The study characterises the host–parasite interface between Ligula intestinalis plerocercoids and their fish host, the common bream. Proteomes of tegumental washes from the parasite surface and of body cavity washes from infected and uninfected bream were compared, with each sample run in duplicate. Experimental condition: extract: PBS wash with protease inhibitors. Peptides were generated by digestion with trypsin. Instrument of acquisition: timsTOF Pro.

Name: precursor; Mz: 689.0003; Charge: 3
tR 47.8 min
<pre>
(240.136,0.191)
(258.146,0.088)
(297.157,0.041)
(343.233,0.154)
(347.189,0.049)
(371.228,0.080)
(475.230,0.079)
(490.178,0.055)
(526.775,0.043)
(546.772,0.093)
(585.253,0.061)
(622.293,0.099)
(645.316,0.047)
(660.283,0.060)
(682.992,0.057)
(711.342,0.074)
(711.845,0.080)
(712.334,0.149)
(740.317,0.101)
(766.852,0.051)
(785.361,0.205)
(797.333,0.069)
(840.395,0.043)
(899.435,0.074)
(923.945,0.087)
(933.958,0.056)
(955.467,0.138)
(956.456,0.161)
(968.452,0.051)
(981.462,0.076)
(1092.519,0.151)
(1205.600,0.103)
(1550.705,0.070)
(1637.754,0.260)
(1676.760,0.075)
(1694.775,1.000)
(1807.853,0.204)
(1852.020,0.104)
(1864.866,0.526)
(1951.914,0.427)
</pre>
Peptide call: LSGLGSETDIHGLYFEGNR
Estimated confidence: 99%
Other possibilities: none in contention
Error: -5.9 ppm | Explained intensity: 78% | Backbone bonds with an ion: 13 of 18 | Specificity: one end was not made by the enzyme
Marked peaks: b3-H2O (240.136), b3 (258.146), a4 (343.233), b4 (371.228), y4 (475.230), y9²⁺ (546.772), y5 (622.293), parent-H2O³⁺ (682.992), y12²⁺ (711.342), y12²⁺ M+1 (711.845), y13-H2O²⁺ (766.852), y6 (785.361), y17-H2O²⁺ (923.945), y8 (955.467), y9 (1092.519), y10 (1205.600), y13 (1550.705), y14 (1637.754), y15-H2O (1676.760), y15 (1694.775), y16 (1807.853), y17 (1864.866), y18 (1951.914)